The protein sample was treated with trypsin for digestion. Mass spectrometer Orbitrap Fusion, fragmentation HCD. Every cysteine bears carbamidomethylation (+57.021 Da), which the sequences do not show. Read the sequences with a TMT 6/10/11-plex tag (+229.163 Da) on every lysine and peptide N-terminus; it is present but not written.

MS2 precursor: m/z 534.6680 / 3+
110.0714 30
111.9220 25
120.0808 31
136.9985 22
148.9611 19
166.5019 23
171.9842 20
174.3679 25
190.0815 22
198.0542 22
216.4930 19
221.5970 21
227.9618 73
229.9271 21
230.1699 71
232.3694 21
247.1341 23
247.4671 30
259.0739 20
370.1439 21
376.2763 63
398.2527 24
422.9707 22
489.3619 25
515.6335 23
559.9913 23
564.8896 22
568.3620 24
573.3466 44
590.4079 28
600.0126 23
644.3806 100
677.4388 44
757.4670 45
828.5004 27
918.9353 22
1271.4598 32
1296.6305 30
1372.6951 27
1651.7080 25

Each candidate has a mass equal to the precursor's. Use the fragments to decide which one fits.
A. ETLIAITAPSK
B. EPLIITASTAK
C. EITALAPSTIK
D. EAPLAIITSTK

Result: C, EITALAPSTIK. Number of matched b and y ions: 3 for A, 1 for B, 8 for C and 1 for D.

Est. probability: 99%
Peak annotations: {"230.17": "tag ion", "376.28": "y1", "489.36": "y2", "573.35": "b3", "590.41": "y3", "644.38": "b4", "677.44": "y4", "757.47": "b5", "828.50": "b6"}